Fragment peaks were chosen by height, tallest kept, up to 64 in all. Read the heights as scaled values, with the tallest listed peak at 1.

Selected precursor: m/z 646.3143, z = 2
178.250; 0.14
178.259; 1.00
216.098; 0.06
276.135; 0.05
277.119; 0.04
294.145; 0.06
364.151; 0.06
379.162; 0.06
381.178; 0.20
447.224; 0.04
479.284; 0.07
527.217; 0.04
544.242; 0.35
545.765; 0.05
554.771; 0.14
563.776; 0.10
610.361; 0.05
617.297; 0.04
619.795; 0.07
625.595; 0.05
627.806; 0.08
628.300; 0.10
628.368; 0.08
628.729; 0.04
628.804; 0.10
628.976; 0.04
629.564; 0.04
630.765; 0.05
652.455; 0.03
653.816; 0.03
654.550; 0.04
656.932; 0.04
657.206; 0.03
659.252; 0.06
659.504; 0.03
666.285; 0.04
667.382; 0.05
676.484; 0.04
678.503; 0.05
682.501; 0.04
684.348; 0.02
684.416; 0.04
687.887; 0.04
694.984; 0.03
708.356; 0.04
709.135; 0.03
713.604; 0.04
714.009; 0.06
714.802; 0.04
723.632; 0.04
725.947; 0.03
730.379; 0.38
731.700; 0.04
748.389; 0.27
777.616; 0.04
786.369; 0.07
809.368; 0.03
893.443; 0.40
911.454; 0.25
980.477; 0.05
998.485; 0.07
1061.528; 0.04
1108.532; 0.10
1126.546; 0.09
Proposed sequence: ETFKEIYSQF
Confidence in the match: confident
Modified residues: none | Molecular formula: C61H86N12O19 | Error: +0.6 ppm | Intensity explained: 50% | Backbone bonds with an ion: 6 of 9 | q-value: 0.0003 | From protein: Kv channel-interacting protein 4 (KCNIP4, Q6PIL6) | Residues: 106-115
Matched peaks: 216.098: int. SQ, 276.135: y2-H2O, 277.119: y2-NH3, 294.145: y2, 364.151: y3-NH3, 379.162: int. YSQ, 381.178: y3, 447.224: b7-H2O^2, 527.217: y4-NH3, 544.242: y4, 554.771: b9-H2O^2, 563.776: b9^2, 617.297: b5-H2O, 730.379: b6-H2O, 748.389: b6, 786.369: y6, 893.443: b7-H2O, 911.454: b7, 980.477: b8-H2O, 998.485: b8, 1061.528: y8, 1108.532: b9-H2O, 1126.546: b9

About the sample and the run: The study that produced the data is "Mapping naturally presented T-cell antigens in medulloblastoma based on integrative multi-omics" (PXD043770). Species of origin: Homo sapiens. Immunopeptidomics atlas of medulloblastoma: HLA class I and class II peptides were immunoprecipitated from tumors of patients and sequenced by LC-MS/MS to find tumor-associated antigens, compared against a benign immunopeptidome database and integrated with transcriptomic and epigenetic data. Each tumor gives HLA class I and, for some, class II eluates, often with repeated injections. The sample: material: brain tumor tissue; clinical group: medulloblastoma; extract: HLA class I immunoprecipitation (W6/32). The peptides were not produced by a protease digestion step. The instrument was Orbitrap Fusion Lumos, and the fragmentation method was CID.